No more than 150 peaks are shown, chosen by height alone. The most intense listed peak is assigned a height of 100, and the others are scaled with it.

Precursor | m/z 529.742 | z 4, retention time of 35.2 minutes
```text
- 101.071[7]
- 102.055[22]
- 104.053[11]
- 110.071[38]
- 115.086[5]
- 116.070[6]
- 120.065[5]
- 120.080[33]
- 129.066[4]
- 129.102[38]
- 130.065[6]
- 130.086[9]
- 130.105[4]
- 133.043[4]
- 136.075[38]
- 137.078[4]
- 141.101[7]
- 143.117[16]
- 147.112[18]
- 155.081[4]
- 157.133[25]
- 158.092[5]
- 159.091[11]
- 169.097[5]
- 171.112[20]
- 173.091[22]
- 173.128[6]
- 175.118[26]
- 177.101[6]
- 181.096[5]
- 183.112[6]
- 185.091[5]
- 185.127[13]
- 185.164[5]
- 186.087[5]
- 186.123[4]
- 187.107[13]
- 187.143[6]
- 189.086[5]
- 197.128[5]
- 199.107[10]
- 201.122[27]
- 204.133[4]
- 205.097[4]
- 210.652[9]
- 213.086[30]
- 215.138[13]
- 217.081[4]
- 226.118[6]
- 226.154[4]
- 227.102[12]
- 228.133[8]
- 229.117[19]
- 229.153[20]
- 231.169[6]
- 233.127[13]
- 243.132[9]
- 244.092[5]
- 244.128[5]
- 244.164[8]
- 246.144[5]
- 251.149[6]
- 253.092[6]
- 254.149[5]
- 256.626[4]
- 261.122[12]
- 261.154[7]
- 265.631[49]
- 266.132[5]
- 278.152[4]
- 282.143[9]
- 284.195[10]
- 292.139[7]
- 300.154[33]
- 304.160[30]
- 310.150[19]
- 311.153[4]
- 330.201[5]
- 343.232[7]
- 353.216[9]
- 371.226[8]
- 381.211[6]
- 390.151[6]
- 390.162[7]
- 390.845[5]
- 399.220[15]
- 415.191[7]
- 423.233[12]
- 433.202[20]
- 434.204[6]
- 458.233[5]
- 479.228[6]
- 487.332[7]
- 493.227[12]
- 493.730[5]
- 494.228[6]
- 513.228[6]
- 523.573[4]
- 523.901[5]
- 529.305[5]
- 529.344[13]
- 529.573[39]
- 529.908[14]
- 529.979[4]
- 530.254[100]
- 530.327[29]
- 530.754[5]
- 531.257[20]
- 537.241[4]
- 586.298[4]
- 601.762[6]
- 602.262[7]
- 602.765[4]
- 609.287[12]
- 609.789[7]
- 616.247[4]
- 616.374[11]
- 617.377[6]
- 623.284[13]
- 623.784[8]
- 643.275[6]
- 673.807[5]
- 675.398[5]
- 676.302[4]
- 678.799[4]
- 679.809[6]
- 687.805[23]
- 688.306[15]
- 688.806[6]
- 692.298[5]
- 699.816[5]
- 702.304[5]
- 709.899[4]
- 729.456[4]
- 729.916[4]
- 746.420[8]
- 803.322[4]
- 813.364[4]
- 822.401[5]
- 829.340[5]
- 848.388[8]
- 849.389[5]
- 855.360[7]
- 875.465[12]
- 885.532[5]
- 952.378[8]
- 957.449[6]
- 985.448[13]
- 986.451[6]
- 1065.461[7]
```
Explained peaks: 175.118 -> y1; 304.160 -> y2; 433.202 -> y3; 265.631 -> y4++; 173.091 -> b2; 310.150 -> b3; 423.233 -> b4; 586.298 -> b5; 848.388 -> b7; 985.448 -> b8; 493.227 -> b8++; 623.284 -> b10++; 687.805 -> b11++; 158.092 -> y1-NH3; 415.191 -> y3-H2O; 513.228 -> y4-NH3; 256.626 -> y4-H2O++; 155.081 -> b2-H2O; 292.139 -> b3-H2O; 678.799 -> b11-H2O++; 957.449 -> a8; 390.162 -> int PYE; 102.055 -> immonium E; 110.071 -> immonium H; 120.080 -> immonium F; 136.075 -> immonium Y; 137.078 -> immonium Y 13C; 266.132 -> y4++ 13C; 311.153 -> b3 13C; 434.204 -> y3 13C; 493.730 -> b8++ 13C; 494.228 -> b8++ 13C2; 623.784 -> b10++ 13C; 688.306 -> b11++ 13C; 688.806 -> b11++ 13C2; 849.389 -> b7 13C; 986.451 -> b8 13C
Peptide candidates:
- ATHLYFDHPYEPDPEER - confident, 99%
Molecular formula: C96H130N24O31 | Calculated mass: 2114.9334 Da | Explained intensity: 31% | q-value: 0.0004 | Measured neutral mass: 2114.939 Da | Specificity: one end was not made by the enzyme

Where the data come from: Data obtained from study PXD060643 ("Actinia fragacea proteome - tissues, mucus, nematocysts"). The origin of the sample is Actinia fragacea. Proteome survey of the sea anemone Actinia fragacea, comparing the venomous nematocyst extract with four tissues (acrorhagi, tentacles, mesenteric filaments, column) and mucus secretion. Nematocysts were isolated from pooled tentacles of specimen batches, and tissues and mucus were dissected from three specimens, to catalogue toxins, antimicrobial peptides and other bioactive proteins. Enzyme: trypsin. The instrument used was Q Exactive HF.